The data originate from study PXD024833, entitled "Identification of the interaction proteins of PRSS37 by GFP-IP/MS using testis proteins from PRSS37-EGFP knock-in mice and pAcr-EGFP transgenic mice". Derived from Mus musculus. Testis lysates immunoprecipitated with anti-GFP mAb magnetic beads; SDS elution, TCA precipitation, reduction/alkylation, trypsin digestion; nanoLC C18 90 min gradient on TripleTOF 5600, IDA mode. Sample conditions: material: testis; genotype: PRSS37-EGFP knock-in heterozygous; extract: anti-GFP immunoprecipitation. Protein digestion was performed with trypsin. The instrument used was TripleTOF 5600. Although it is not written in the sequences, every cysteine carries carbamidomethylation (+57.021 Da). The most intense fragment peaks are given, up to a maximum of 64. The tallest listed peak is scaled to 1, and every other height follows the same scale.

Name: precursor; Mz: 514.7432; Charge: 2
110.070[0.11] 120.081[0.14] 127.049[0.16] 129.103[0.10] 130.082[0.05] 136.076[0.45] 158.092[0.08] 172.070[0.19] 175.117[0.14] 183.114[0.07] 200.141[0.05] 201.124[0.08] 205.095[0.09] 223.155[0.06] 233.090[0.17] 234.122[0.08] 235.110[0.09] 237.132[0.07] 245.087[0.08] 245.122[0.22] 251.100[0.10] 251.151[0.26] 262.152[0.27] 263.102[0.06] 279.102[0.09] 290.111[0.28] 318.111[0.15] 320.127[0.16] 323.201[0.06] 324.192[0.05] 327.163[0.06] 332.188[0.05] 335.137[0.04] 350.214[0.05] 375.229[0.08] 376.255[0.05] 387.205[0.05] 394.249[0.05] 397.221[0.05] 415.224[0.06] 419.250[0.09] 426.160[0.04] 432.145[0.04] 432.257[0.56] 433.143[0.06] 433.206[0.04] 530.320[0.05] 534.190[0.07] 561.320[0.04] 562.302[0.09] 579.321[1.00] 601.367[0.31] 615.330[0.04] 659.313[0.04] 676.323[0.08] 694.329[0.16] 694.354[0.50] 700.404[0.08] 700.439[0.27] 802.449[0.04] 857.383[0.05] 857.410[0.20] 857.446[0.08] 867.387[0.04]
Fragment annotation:
mz,ion
120.081,immonium F
136.076,immonium Y
158.092,y1-NH3
172.070,b2
175.117,y1
201.124,int(IS)
205.095,int(FG)
245.122,y2-NH3
262.152,y2
263.102,int(DF)
318.111,b3-NH3
335.137,b3
375.229,y3
415.224,y4-NH3
426.160,int(YDF)
432.145,b4-H2O
432.257,y4
433.143,b4-NH3
433.206,int(DFGI)
561.320,y5-H2O
562.302,y5-NH3
579.321,y5
694.354,y6
857.410,y7
Likeliest peptide: GNYDFGISR
How sure: confident
Calculated mass: 1027.4723 Da
Error: -0.4 ppm